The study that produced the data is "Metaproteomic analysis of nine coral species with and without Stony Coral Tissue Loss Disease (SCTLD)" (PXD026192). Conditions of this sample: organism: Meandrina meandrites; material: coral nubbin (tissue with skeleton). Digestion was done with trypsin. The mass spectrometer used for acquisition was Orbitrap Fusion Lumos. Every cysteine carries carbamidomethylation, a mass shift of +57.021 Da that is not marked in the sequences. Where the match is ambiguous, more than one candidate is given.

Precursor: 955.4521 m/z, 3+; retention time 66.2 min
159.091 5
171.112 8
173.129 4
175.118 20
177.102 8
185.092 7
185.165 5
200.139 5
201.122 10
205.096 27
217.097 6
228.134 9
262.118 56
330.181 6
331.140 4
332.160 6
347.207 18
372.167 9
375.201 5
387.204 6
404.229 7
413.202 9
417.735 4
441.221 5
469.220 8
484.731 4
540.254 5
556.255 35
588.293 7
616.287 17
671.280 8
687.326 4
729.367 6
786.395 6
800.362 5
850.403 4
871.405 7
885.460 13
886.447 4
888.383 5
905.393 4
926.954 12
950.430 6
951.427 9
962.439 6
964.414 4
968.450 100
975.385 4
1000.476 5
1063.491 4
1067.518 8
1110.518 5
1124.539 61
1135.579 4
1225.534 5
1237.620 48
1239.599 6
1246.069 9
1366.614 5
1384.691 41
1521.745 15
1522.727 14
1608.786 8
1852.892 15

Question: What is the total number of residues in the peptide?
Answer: Peptide length = 27 residues.

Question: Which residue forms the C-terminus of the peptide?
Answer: Arginine, symbol R.

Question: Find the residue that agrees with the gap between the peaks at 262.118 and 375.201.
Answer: That is a gap of 113.083, so it matches leucine or isoleucine (L/I) (residue mass 113.084).

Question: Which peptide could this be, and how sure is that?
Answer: FGGLGSGSDYAPFSHFIGVPSIDMSYR (very strong)

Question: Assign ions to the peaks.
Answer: 175.118 -> y(1) | 556.255 -> y(4) | 671.280 -> y(5) | 871.405 -> y(7) | 968.450 -> y(8) | 484.731 -> y(8)(2+) | 1067.518 -> y(9) | 1124.539 -> y(10) | 1237.620 -> y(11) | 1384.691 -> y(12) | 1521.745 -> y(13) | 1608.786 -> y(14) | 1852.892 -> y(16) | 926.954 -> y(16)(2+) | 205.096 -> b(2) | 262.118 -> b(3) | 375.201 -> b(4) | 950.430 -> y(8)-18 | 951.427 -> y(8)-17 | 177.102 -> a(2) | 347.207 -> a(4) | 171.112 -> int. GL | 173.129 -> int. SI-28 | 185.092 -> int. PS | 201.122 -> int. SI | 228.134 -> int. GGL | 332.160 -> int. YAP | 372.167 -> int. FSH | 413.202 -> int. PSID | 469.220 -> int. PFSH | 616.287 -> int. PFSHF | 729.367 -> int. PFSHFI

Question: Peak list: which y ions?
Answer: y1, y4, y5, y7, y8, y9, y10, y11, y12, y13, y14 and y16.

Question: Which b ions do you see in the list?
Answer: b2, b3 and b4.